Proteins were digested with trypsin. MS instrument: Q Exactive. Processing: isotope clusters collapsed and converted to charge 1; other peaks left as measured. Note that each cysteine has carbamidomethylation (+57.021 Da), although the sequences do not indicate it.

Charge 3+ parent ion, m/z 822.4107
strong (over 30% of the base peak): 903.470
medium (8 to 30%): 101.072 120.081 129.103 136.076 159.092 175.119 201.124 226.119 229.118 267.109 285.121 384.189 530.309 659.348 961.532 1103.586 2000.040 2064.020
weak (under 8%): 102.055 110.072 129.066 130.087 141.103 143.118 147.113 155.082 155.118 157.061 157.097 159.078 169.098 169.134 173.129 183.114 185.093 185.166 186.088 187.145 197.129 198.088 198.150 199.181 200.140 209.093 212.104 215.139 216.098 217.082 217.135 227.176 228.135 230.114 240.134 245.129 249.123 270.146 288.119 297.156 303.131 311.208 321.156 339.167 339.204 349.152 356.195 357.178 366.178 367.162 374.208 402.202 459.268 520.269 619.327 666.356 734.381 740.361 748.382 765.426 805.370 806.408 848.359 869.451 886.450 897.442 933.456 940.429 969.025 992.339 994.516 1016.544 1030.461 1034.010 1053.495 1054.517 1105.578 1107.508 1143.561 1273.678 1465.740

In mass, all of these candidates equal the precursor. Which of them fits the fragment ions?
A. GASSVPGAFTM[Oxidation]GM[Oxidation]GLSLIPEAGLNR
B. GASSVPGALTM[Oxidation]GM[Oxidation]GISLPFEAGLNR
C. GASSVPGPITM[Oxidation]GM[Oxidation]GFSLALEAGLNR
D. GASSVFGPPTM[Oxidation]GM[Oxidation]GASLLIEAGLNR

B, which is GASSVPGALTM[Oxidation]GM[Oxidation]GISLPFEAGLNR.

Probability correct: 0.98
Interpreted peaks: 101.07 = a2; 102.06 = E immonium; 120.08 = F immonium; 129.07 = b2; 155.08 = internal PG; 159.08 = internal AS; 169.13 = internal VP-28; 173.13 = internal IS-28; 175.12 = y1; 183.11 = internal IS-18; 187.15 = internal LT-28; 197.13 = internal VP; 198.09 = b3-18; 200.14 = internal LN-28; 201.12 = internal IS; 215.14 = internal LT; 216.10 = b3; 217.14 = internal PF-28; 226.12 = internal PGA; 228.14 = internal LN; 245.13 = internal PF; 285.12 = b4-18; 303.13 = b4; 339.20 = internal PGAL; 356.20 = internal AGLN; 384.19 = b5-18; 402.20 = b5; 459.27 = y4; 530.31 = y5; 659.35 = y6; 806.41 = y7; 886.45 = y8-17; 903.47 = y8; 1016.54 = y9; 1103.59 = y10; 1273.68 = y12; 2000.04 = y20-64; 2064.02 = y20